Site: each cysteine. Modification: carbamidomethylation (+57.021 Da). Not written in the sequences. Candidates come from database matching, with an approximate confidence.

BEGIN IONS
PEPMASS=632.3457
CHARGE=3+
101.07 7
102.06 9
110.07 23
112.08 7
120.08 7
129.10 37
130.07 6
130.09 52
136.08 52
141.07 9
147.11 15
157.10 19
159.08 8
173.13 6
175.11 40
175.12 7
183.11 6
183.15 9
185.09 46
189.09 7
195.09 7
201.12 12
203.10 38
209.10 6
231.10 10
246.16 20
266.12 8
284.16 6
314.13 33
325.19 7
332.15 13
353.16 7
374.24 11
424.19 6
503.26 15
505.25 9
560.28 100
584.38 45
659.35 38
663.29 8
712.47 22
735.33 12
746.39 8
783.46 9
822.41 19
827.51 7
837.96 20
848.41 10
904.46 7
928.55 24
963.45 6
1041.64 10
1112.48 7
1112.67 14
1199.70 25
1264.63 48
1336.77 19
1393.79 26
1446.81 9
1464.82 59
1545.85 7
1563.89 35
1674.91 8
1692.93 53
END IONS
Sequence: TTEVAGHSAITDKPINLK
Probability correct: 99%
Modified residues: none
Monoisotopic mass: 1894.0160 Da
Mass error: -0.4 ppm
Matched intensity: 61%
Bonds covered: 14 of 17
Observed mass: 1894.015 Da
Peak annotations: 102.06 is E immonium, 110.07 is H immonium, 129.10 is y1-H2O, 130.09 is y1-NH3, 141.07 is int. SA-H2O, 147.11 is y1, 159.08 is int. SA, 175.11 is a2, 185.09 is b2-H2O, 195.09 is int. GH, 203.10 is b2, 231.10 is int. TE, 266.12 is int. AGH, 314.13 is b3-H2O, 325.19 is int. PIN, 332.15 is b3, 353.16 is int. AGHS, 374.24 is y3, 584.38 is y5, 712.47 is y6, 827.51 is y7, 837.96 is y16-H2O++, 928.55 is y8, 1041.64 is y9, 1112.67 is y10, 1199.70 is y11, 1336.77 is y12, 1393.79 is y13, 1446.81 is y14-H2O, 1464.82 is y14, 1563.89 is y15, 1674.91 is y16-H2O, 1692.93 is y16

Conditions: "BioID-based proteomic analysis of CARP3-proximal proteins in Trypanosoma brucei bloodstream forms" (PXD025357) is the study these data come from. The sample was prepared from Trypanosoma brucei. Sample conditions: material: cells; time: bloodstream form. Enzyme: trypsin. The instrument was Q Exactive. Charge deconvolution was applied to those fragments whose charge was readable.